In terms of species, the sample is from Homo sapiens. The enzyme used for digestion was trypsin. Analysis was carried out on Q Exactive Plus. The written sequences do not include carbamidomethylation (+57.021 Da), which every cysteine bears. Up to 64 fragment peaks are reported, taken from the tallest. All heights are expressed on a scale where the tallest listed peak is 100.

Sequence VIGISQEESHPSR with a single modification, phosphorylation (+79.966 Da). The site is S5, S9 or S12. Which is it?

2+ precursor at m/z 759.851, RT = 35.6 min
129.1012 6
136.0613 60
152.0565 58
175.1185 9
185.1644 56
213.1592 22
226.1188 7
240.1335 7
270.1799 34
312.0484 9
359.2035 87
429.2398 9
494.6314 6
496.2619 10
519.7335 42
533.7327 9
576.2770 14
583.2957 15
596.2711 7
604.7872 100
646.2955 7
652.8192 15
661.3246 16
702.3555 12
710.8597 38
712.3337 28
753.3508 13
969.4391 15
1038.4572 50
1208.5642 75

Fits S5, not S9: y(5) at 583.2957, y(6) at 712.3337 and y(8) at 969.4391. y(3) at 359.2035, y(6) at 712.3337 and y(8) at 969.4391: consistent with S5, not with S12. The answer is S5, corresponding to VIGIS[+79.9663]QEESHPSR.

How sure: confident, 99%
Interpreted peaks: y(1) at 175.1185; y(3) at 359.2035; y(4) at 496.2619; y(5) at 583.2957; y(6) at 712.3337; y(8) at 969.4391; b(2) at 213.1592; b(3) at 270.1799; y(9)-H3PO4 at 1038.4572; y(9)-H3PO4++ at 519.7335; y(10)-H3PO4++ at 576.2770; y(11)-H3PO4 at 1208.5642; y(11)-H3PO4++ at 604.7872; y(12)-H3PO4++ at 661.3246; a(2) at 185.1644; prec-H3PO4++ at 710.8597